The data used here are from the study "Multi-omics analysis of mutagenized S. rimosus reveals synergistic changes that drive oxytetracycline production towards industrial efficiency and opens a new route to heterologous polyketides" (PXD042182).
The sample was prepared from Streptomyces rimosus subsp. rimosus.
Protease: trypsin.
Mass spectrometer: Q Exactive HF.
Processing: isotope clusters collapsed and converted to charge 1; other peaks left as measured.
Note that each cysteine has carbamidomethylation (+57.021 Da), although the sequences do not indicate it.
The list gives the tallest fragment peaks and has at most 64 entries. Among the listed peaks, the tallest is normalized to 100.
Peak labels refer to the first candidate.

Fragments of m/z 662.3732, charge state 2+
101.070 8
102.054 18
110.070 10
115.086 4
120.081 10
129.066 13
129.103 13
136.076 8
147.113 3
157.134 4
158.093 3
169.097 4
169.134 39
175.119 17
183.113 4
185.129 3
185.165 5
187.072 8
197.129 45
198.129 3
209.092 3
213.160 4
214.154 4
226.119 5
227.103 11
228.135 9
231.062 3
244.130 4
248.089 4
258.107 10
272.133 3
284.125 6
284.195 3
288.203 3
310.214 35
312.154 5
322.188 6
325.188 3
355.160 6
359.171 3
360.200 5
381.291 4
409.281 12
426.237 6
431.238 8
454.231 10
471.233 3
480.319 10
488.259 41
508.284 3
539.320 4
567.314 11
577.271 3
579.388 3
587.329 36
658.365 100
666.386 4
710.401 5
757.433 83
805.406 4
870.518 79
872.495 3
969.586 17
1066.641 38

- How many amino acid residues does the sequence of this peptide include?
  Number of residues: 14.

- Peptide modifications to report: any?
  None.

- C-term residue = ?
  That is arginine (R).

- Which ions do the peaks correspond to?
  y1 +R 175.119, y3 +AN 360.200, y4 +A 431.238, y5 +G 488.259, y6 +V 587.329, y7 +A 658.365, y8 +V 757.433, y9 +L 870.518, y10 +V 969.586, y11 +P 1066.641, b2 +AG 129.066, b3 +E 258.107, b4 +P 355.160, b5 +V 454.231, b6 +L 567.314, b7 +V 666.386, y1-NH3 158.093, y2-NH3 272.133, y5-NH3 471.233, a2 101.070, a5 426.237, a6 539.320, internal-PV-CO 169.134, internal-VL-CO 185.165, internal-GE 187.072, internal-PV 197.129, internal-EP-H2O 209.092, internal-VL 213.160, internal-EP 227.103, internal-AVG 228.135, internal-GEP 284.125, internal-PVL 310.214, internal-PVLV 409.281, internal-PVLVA 480.319, internal-PVLVAV 579.388, immonium E 102.054

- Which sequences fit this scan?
  AGEPVLVAVGAANR, secure

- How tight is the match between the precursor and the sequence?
  A theoretical m/z of 662.3726 puts the error at +0.9 ppm.

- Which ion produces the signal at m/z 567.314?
  Ion b6 is the peak at m/z 567.314: the first 6 residues (AGEPVL), charge 1+.

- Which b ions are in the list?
  b2, b3, b4, b5, b6 and b7.